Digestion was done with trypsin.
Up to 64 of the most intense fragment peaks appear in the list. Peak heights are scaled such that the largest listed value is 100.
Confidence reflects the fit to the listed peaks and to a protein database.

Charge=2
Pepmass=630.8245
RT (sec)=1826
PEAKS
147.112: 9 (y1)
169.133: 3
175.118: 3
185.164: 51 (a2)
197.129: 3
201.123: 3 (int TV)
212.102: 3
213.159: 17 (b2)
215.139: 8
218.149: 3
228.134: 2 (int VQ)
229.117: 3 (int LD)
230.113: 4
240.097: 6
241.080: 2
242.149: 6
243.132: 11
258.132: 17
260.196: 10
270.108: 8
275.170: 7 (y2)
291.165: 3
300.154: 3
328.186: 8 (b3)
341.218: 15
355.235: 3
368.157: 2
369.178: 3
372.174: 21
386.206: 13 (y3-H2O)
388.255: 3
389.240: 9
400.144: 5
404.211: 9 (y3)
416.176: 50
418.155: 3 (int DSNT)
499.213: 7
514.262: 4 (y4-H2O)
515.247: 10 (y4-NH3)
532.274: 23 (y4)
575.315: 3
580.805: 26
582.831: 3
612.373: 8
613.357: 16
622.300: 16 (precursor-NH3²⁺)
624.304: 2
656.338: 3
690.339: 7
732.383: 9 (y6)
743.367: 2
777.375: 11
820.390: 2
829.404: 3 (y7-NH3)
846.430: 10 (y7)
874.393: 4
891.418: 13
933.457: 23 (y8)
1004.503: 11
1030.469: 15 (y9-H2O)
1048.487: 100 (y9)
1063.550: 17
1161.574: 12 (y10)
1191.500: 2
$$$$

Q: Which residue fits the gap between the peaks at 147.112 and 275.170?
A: Taking the difference yields 128.058, in agreement with glutamine (Q), residue mass 128.059.

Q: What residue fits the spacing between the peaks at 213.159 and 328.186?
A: That is a gap of 115.027, so it matches aspartate (D) (residue mass 115.027).

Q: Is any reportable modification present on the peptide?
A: None.

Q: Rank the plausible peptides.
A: VLDSNTVQEQK
P(correct): 99%

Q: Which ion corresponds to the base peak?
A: The ion at m/z 1048.487 is y9, corresponding to the last 9 residues (DSNTVQEQK), charge 1+.